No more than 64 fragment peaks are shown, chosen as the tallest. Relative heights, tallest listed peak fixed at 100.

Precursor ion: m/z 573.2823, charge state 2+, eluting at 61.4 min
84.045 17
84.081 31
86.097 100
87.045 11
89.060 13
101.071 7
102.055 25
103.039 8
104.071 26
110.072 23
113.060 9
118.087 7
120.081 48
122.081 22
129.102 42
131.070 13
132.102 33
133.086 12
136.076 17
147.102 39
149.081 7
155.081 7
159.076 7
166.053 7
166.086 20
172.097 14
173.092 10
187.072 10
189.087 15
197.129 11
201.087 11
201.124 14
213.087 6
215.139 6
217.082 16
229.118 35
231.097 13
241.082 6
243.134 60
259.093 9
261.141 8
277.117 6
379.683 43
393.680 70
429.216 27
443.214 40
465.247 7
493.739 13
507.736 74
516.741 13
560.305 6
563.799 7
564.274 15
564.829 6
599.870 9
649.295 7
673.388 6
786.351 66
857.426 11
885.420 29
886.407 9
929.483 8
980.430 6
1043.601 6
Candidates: {"SEERFHVEL": "99%"}
Elemental formula: C50H76N14O17
Monoisotopic mass: 1144.5513 Da
Error: -1.1 ppm
Share of listed intensity explained: 59%
Bond coverage: 5 of 8
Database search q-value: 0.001
What each peak is:
m/z 84.045: immonium E-H2O
m/z 86.097: immonium L/I
m/z 102.055: immonium E
m/z 110.072: immonium H
m/z 120.081: immonium F
m/z 132.102: y1
m/z 189.087: a2
m/z 201.124: VE-CO internal
m/z 217.082: b2
m/z 229.118: VE internal
m/z 231.097: EE-CO internal
m/z 241.082: EE-H2O internal
m/z 243.134: y2-H2O
m/z 259.093: EE internal
m/z 261.141: y2
m/z 393.680: b6^2+
m/z 443.214: b7^2+
m/z 465.247: y7^2+
m/z 507.736: b8^2+
m/z 564.274: parent-H2O^2+
m/z 649.295: b5
m/z 786.351: b6
m/z 857.426: a7
m/z 885.420: b7
m/z 929.483: y7

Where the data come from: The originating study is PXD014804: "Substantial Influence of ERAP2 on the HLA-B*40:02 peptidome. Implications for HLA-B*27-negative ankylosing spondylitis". Species: Homo sapiens. Conditions of this sample: strain: HMy2.C1R transfected with HLA-B*40:02; material: B lymphoblastoid cells; extract: HLA class I-bound peptides (W6/32 immunoaffinity, acid elution). Measurement was carried out with no protease digestion. Instrument: Q Exactive, HCD.